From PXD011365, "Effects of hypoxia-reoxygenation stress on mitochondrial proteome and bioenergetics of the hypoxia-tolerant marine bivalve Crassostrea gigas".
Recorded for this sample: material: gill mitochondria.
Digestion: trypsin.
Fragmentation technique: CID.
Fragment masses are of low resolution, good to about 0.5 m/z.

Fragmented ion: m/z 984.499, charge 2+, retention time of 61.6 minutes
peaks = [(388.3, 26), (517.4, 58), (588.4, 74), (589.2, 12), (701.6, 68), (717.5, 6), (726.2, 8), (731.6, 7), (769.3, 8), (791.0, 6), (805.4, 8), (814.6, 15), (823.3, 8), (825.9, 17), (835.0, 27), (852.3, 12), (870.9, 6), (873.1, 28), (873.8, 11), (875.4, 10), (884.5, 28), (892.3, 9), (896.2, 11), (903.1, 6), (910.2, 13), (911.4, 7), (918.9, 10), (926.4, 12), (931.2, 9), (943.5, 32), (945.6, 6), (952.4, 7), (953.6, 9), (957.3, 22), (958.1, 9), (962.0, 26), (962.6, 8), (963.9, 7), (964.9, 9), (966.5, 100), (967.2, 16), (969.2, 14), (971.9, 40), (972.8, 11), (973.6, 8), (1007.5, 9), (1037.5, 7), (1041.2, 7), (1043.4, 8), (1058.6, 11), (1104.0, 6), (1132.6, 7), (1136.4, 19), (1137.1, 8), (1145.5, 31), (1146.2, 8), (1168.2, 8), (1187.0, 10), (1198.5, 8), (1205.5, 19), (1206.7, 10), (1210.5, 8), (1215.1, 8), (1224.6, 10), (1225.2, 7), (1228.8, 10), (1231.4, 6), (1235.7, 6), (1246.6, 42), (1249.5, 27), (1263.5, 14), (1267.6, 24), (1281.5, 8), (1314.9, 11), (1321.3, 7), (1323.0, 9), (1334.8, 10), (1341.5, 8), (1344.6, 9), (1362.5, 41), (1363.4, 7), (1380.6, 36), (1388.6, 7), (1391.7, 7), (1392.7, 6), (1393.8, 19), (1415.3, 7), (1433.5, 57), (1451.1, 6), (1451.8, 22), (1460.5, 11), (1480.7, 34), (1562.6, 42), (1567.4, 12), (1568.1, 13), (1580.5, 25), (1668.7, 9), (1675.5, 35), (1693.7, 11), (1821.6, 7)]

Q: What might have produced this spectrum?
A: VTVTSSM[+15.9949]TSDELLAELQK, 99%

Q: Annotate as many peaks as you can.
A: 388.3 = y(3), 517.4 = y(4), 588.4 = y(5), 589.2 = y(5) iso1, 701.6 = y(6), 805.4 = b(8)-H2O, 814.6 = y(7), 823.3 = b(8), 835.0 = y(15)(2+), 884.5 = y(16)(2+), 892.3 = b(9)-H2O, 943.5 = y(8), 1007.5 = b(10)-H2O, 1058.6 = y(9), 1136.4 = b(11)-H2O, 1145.5 = y(10), 1246.6 = y(11), 1249.5 = b(12)-H2O, 1267.6 = b(12), 1380.6 = b(13), 1393.8 = y(12), 1451.8 = b(14), 1480.7 = y(13), 1668.7 = y(15), 1693.7 = b(16)

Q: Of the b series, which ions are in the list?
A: b8, b12, b13, b14 and b16.

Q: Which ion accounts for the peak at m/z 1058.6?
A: Ion: y(9). m/z: 1058.6. Corresponds to the last 9 residues (DELLAELQK), charge 1+.